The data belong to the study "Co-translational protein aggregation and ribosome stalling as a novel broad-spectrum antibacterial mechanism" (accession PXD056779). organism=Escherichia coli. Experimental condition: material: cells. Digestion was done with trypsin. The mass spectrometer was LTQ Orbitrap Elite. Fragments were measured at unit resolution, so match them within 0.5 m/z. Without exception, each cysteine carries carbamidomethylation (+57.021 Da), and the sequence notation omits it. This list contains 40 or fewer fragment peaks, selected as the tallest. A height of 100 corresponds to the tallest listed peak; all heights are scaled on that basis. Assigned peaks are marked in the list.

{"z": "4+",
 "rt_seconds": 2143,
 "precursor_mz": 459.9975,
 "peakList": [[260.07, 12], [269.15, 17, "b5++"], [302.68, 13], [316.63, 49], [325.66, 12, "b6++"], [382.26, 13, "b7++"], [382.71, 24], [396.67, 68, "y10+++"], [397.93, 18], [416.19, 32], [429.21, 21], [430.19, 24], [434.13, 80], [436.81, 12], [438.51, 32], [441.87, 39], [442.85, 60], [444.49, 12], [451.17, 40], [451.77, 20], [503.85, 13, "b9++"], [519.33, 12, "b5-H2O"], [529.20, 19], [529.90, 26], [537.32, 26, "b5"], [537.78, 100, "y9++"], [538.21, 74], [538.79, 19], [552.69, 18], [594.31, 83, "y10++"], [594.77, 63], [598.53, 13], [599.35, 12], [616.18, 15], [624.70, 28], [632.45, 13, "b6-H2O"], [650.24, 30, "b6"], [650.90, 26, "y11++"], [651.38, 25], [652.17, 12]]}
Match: HLNATIINEGDINTRR - 90%
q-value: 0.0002
From protein: Phosphate acetyltransferase (pta, P0A9M8)
Protein positions: 238-253
Precursor neutral mass: 1835.961 Da
Stretches of unproven order: H1-T5, N8-E9, G10-R16